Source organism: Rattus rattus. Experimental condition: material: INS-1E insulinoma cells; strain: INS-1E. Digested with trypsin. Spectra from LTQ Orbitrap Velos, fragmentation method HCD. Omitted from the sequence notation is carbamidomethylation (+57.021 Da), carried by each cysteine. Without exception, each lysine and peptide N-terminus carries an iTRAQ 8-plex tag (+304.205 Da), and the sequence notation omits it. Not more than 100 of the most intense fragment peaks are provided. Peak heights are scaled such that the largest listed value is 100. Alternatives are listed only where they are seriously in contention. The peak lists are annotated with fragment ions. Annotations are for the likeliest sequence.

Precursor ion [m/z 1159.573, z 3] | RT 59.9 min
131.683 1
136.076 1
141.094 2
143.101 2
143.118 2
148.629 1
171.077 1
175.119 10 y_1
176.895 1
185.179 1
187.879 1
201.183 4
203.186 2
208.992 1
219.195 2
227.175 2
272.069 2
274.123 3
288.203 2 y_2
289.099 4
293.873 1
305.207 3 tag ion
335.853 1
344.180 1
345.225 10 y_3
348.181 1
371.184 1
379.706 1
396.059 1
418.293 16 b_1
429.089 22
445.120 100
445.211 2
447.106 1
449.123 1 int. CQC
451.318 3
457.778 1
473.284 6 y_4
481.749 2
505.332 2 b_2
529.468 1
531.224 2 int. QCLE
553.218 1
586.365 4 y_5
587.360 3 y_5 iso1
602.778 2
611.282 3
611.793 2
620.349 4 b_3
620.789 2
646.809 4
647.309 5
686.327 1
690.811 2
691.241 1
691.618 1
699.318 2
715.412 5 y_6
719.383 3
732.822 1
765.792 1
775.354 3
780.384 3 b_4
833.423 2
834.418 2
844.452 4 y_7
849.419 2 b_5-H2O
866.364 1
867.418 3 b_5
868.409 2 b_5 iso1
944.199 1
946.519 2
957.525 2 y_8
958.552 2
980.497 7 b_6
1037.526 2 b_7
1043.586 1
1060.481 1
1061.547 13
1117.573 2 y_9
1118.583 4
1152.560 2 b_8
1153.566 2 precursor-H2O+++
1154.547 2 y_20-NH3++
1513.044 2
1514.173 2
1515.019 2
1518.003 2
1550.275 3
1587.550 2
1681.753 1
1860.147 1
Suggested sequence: LSDCSLGDSASTSFLLLCQCLEELQGIR
Match probability: 99%
Formula: C139[13C]7H242N39[15N]O51S3
Monoisotopic mass: 3475.6940 Da
Share of listed intensity explained: 28%
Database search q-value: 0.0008
Precursor neutral mass: 3475.697 Da
Residues whose order the peaks leave open: S9-Q19